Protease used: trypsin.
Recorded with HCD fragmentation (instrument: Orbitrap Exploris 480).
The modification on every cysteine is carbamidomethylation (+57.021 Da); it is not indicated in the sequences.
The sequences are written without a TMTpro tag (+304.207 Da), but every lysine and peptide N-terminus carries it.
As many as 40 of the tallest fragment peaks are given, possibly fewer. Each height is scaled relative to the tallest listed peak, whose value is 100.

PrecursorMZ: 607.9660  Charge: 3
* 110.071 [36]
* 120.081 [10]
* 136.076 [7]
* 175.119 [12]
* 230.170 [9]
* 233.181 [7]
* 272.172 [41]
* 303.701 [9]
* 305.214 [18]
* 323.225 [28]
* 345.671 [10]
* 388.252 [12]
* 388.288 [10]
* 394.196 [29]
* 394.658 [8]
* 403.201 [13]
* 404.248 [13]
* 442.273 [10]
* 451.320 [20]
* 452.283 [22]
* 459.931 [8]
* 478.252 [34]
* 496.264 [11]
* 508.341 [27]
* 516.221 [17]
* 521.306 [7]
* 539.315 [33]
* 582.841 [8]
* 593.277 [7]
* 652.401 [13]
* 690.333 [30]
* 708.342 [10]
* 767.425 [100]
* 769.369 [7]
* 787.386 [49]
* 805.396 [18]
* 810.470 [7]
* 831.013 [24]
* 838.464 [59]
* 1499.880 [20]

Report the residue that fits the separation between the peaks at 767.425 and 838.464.
gap=71.039; residue=alanine (A); residue mass=71.037

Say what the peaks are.
- imm. H, 110.07
- imm. F, 120.08
- y1, 175.12
- y2, 272.17
- whole tag, 305.21
- y6-H3PO4^2, 345.67
- y7-H3PO4^2, 394.20
- y6^2, 394.66
- b1, 452.28
- y4-H3PO4, 478.25
- b2-H2O, 521.31
- b2, 539.32
- y5-H3PO4, 593.28
- b3, 652.40
- y6-H3PO4, 690.33
- b4, 767.43
- y7-H3PO4, 787.39
- a5, 810.47
- b5, 838.46

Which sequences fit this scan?
FSLDAVPPDHS(ph)PR
Confidence in the match: almost certain, 99%

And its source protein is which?
Rhotekin (RTKN, Q9BST9), residues 519 to 531.